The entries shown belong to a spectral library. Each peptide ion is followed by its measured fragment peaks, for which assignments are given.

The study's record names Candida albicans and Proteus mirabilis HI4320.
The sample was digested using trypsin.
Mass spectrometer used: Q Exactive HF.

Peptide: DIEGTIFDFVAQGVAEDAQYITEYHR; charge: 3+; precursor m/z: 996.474
-----
120.081,28 = imm(F)
136.075,4 = imm(Y)
156.102,6
159.076,6 = internal GT
169.060,10 = internal EG-H2O
175.119,19 = y1
187.071,4 = internal EG
187.144,8 = internal TI-CO
200.103,9 = internal AQ
201.088,6 = internal AE
201.123,100 = a2
215.139,7 = internal TI
219.149,6 = internal FV-CO
229.118,26 = b2
235.108,7 = internal FD-CO
242.113,5
243.135,5 = internal IE
247.144,7 = internal FV
252.097,11
254.150,7
257.124,7 = internal AQG
263.102,20 = internal FD
264.134,4
270.108,15 = internal EGT-H2O
288.117,7 = internal EGT
311.171,4
312.176,8 = y2
337.190,6
355.198,6
356.194,7 = internal VAQG
358.161,9 = b3
362.171,9 = internal DFV
376.186,8 = internal IFD
383.192,7
385.132,6
410.169,17 = internal FDF
415.190,4
433.208,6 = internal DFVA
475.240,21 = y3
480.205,5
498.221,23 = b5-H2O
509.241,7 = internal FDFV
516.233,8 = b5
600.267,5
604.282,10 = y4
611.307,4 = b6-H2O
645.298,4
663.311,5
681.340,4
705.331,23 = y5
818.414,12 = y6
981.465,14 = y7
982.482,6
1180.573,17 = y9
1295.602,8 = y10
1296.583,6
1365.680,4
1424.635,8 = y11
1495.681,17 = y12
1651.747,14 = y14
1652.775,11
1780.815,5
1850.870,6 = y16
1851.846,8
-----
Estimated confidence: near certain, 99%

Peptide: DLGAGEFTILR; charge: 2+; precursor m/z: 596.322
-----
120.081,19 = imm(F)
129.103,9
136.076,26
141.102,6
143.082,5
175.119,26 = y1
183.150,19
185.166,15
187.070,7 = internal GE
201.124,100 = a2
211.146,8
213.161,5
216.046,9
216.066,10
229.118,33 = b2
249.161,13
271.175,8 = y2-NH3
286.141,22 = b3
288.205,6 = y2
300.155,8
302.841,9
377.790,5
502.336,7 = y4
546.293,6
649.404,23 = y5
661.330,7
706.384,13
746.405,6
835.457,26
836.471,11
963.525,38 = y9
1203.237,6
-----
Estimated confidence: near certain, 99%

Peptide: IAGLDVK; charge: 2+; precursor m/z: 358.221
-----
120.081,100
129.102,28 = y1-H2O
130.086,18 = y1-NH3
133.086,5
136.076,4
136.650,3
143.118,17
147.113,27 = y1
157.133,21 = a2
158.092,5
171.113,10
171.149,7
175.119,17
177.103,7
179.972,3
183.112,4
185.129,9 = b2
187.108,6
199.105,4
218.056,8
228.171,5 = y2-H2O
230.869,4
242.150,11 = b3
245.123,5
246.182,40 = y2
286.140,24 = internal GLD
302.839,5
361.208,9 = y3
363.197,7
411.231,4
428.246,7
487.318,4
507.784,4
510.266,6
517.277,6
531.313,9 = y5
567.288,23
602.349,20 = y6
-----
Estimated confidence: near certain, 99%